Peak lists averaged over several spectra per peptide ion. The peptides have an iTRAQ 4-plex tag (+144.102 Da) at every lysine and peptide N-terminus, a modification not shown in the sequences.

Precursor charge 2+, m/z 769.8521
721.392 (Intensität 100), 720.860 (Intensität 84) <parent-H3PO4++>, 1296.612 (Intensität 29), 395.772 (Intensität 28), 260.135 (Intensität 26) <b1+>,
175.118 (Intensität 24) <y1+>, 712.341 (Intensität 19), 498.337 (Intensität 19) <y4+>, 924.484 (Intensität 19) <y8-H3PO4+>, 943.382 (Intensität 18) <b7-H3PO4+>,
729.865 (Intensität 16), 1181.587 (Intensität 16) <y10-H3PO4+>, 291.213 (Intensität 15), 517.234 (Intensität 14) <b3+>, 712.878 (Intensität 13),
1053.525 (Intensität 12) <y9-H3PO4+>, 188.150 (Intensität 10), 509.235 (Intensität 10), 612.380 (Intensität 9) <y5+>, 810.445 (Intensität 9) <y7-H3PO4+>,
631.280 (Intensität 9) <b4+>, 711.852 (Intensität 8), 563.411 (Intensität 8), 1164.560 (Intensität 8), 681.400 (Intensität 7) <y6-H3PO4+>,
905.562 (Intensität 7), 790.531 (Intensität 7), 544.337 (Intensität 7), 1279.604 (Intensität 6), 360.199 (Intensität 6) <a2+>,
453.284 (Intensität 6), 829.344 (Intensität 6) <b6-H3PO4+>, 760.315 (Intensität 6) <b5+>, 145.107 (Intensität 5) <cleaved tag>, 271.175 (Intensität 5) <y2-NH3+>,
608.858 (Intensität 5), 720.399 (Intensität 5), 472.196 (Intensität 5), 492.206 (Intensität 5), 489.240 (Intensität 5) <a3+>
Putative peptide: DQENES[Phospho]NPLLR (prob. 0.99)
Mods: phosphorylation on S6
Calculated monoisotopic mass: 1537.6896 Da
Matched intensity: 48%
Residues the ladder does not order: Q2-E3, P8-L10

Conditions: Sample source (organism): Plasmodium falciparum. Method used for fragmentation: HCD.